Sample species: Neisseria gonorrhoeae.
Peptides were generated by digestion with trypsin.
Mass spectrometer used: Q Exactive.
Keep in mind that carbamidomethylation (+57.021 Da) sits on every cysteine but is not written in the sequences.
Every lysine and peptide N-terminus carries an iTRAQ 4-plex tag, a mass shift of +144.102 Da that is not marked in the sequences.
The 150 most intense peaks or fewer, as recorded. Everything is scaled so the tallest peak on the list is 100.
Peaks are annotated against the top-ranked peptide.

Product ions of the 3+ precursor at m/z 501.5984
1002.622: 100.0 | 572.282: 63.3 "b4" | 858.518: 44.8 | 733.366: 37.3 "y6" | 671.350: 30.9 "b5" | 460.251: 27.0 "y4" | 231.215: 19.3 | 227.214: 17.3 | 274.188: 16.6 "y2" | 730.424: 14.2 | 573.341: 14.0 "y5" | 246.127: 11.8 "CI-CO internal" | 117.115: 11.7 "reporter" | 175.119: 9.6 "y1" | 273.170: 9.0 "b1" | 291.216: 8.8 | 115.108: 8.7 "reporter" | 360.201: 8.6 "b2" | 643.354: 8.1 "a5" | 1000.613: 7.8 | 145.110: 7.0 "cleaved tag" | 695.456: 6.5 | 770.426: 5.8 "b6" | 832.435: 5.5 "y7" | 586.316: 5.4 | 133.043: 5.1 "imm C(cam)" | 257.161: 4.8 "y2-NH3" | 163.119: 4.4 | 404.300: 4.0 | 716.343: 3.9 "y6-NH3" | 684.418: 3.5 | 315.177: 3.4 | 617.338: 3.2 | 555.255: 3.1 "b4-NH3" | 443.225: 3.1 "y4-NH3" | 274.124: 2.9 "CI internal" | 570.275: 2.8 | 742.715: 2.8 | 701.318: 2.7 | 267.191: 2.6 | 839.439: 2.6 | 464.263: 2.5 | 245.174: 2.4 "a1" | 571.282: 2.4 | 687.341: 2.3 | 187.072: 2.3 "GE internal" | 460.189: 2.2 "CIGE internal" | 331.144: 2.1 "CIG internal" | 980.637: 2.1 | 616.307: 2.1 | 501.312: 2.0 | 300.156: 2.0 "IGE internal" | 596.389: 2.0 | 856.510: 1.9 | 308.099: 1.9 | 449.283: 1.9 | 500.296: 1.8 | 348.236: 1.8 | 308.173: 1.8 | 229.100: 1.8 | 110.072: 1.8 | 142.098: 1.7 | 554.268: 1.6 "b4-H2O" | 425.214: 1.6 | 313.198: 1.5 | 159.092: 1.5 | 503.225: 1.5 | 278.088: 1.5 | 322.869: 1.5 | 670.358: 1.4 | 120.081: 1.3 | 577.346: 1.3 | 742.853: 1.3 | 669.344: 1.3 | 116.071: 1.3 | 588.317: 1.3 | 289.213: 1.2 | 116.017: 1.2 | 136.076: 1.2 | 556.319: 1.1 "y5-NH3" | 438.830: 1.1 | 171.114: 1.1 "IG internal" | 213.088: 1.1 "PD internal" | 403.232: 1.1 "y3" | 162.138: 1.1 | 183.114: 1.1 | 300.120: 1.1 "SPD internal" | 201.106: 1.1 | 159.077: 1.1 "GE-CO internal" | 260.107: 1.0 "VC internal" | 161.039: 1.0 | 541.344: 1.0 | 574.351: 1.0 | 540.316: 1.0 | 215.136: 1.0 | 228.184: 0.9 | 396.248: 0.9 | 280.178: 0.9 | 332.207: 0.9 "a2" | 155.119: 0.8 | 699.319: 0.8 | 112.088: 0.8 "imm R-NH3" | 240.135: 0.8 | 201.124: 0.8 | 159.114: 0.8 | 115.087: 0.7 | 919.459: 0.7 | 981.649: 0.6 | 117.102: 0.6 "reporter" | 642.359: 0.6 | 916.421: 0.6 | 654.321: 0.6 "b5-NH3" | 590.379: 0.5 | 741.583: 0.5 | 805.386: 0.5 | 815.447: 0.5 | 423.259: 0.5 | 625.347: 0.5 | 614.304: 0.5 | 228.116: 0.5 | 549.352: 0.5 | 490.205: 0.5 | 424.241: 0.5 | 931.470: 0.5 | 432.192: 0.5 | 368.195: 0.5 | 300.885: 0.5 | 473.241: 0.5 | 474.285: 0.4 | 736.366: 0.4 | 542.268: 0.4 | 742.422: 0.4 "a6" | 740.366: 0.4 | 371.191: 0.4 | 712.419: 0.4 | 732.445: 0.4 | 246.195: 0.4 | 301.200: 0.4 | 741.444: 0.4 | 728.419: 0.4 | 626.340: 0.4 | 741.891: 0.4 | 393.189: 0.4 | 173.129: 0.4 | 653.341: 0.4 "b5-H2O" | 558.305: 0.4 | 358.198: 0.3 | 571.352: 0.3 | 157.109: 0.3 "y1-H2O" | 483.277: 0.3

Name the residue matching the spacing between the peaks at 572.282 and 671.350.
gap=99.068; residue=valine (V); residue mass=99.068

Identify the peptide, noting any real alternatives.
  QSPDVVCIGEVR, probability 99%

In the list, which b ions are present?
b1, b2, b4, b5 and b6.